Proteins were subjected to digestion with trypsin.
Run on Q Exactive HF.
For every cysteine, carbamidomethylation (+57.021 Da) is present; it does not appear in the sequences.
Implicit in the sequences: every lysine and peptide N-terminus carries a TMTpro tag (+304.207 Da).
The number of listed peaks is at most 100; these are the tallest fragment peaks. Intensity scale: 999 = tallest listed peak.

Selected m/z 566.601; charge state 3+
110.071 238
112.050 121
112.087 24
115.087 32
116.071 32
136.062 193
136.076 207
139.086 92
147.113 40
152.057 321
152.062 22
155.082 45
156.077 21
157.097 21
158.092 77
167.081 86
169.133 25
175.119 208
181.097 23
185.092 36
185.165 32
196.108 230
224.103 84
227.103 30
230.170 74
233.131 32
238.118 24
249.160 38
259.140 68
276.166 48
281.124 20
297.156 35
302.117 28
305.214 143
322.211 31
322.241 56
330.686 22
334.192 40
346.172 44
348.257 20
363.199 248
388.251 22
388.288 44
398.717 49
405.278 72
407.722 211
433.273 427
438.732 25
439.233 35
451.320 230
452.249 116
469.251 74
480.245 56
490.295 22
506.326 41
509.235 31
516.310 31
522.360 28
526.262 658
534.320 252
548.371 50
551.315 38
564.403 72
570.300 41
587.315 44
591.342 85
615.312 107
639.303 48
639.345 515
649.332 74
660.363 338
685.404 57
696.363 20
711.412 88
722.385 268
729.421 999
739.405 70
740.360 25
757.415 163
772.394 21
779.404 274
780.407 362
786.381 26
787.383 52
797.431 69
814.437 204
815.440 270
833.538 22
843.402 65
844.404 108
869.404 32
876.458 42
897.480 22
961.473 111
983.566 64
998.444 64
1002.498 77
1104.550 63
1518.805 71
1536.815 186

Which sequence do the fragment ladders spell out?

For precursor m/z 566.601 and charge 3+: neutral mass 1696.781 Da.

We read the y series from the C-terminus, starting from water plus a proton (19.018):
y1 175.119: +156.101 = R
y2 276.166: +101.047 = T
y3 363.199: +87.033 = S
y4 526.262: +163.063 = Y
y5 639.345: +113.083 = L/I
y6 786.381: +147.036 = M(+15.99)
y7 843.402: +57.021 = G
End of the y ladder to MH+: 854.39 = residues not identified by this step

The b series is read from the N-terminus and starts from a proton (1.007):
b1 433.273: +432.266 = Q with the terminal +304.21
b2 534.320: +101.047 = T
b3 591.342: +57.022 = G

Given the precursor mass, the b ion at 591.342 and the y ion at 843.402 break bonds that are 264.05 apart: residues not identified by this step

That gives QTG(264.05 Da)GM[Oxidation]LYSTR; these steps do not settle the rest. Leu and Ile weigh the same, so both are written L.

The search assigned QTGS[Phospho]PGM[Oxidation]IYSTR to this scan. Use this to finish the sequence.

264.05 = S[Phospho]P (calculated 264.051)
Peptide mass: 1696.782 Da (calculated).

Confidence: firm, 99%
Ion assignments: 175.12 y1 | 276.17 y2 | 363.20 y3 | 526.26 y4 | 639.35 y5 | 786.38 y6 | 843.40 y7 | 433.27 b1 | 534.32 b2 | 591.34 b3 | 158.09 y1-NH3 | 259.14 y2-NH3 | 346.17 y3-NH3 | 509.24 y4-NH3 | 722.39 y6-CH4SO | 779.40 y7-CH4SO | 876.46 y8-CH4SO | 516.31 b2-H2O | 660.36 b4-H3PO4 | 757.42 b5-H3PO4 | 814.44 b6-H3PO4 | 961.47 b7-H3PO4 | 405.28 a1 | 506.33 a2 | 302.12 int(PGM[Oxidation]) | 112.09 immonium R-NH3 | 136.08 immonium Y | 305.21 cleaved tag